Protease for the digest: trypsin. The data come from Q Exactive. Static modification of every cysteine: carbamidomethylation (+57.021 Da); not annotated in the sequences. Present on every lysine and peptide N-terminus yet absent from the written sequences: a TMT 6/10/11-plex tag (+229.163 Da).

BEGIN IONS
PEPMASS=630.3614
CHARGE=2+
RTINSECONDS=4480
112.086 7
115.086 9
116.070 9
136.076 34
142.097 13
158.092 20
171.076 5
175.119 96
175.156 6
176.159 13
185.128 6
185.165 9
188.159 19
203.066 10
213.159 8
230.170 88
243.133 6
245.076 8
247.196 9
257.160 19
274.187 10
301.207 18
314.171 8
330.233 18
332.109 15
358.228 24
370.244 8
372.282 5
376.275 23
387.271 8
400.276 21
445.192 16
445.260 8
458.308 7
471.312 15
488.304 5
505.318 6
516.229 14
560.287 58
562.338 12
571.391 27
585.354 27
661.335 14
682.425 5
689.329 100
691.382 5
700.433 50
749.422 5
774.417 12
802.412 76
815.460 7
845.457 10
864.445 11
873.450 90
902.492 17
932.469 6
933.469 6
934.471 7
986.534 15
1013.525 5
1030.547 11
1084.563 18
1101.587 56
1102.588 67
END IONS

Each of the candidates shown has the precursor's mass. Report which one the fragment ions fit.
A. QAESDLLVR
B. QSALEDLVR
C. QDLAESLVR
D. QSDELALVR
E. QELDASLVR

D, which is QSDELALVR. For the b and y ions, the match counts are 7 for A, 9 for B, 7 for C, 15 for D and 7 for E.

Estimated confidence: 0.99
Annotation: 112.086 (imm(R-NH3)), 158.092 (y(1)-NH3), 175.119 (y(1)), 185.128 (internal LA), 185.165 (internal LV-CO), 203.066 (internal SD), 213.159 (internal LV), 230.170 (whole tag), 243.133 (internal EL), 245.076 (internal DE), 257.160 (y(2)-NH3), 274.187 (y(2)), 314.171 (internal ELA), 330.233 (a(1)), 332.109 (internal SDE), 358.228 (b(1)), 370.244 (y(3)-NH3), 387.271 (y(3)), 445.192 (internal SDEL), 445.260 (b(2)), 458.308 (y(4)), 560.287 (b(3)), 571.391 (y(5)), 661.335 (a(4)), 682.425 (y(6)-H2O), 689.329 (b(4)), 700.433 (y(6)), 774.417 (a(5)), 802.412 (b(5)), 815.460 (y(7)), 845.457 (a(6)), 873.450 (b(6)), 902.492 (y(8)), 986.534 (b(7))